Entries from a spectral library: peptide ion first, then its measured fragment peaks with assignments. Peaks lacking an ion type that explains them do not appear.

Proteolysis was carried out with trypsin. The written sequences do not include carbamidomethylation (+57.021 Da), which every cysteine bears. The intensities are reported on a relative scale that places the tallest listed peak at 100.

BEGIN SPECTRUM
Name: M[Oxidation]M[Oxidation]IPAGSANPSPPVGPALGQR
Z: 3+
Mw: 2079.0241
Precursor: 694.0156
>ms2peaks
  m/z: 129.102; Int: 16 "internal-VG-CO"
  m/z: 157.097; Int: 8 "internal-VG"
  m/z: 185.092; Int: 6 "internal-PS"
  m/z: 186.087; Int: 7 "internal-AN"
  m/z: 295.078; Int: 16 "b2"
  m/z: 344.163; Int: 10 "b3-CH4SO"
  m/z: 381.212; Int: 9 "internal-SPPV"
  m/z: 408.161; Int: 20 "b3"
  m/z: 447.761; Int: 10 "y9^2"
  m/z: 496.287; Int: 100 "y10^2"
  m/z: 498.230; Int: 18 "internal-PAGSAN"
  m/z: 641.371; Int: 6 "y6"
  m/z: 698.392; Int: 22 "y7"
  m/z: 720.304; Int: 7 "b7"
  m/z: 791.341; Int: 8 "b8"
  m/z: 797.461; Int: 7 "y8"
  m/z: 894.515; Int: 31 "y9"
  m/z: 905.383; Int: 18 "b9"
  m/z: 991.567; Int: 69 "y10"
  m/z: 1175.655; Int: 8 "y12"
END SPECTRUM
Confidence: 99%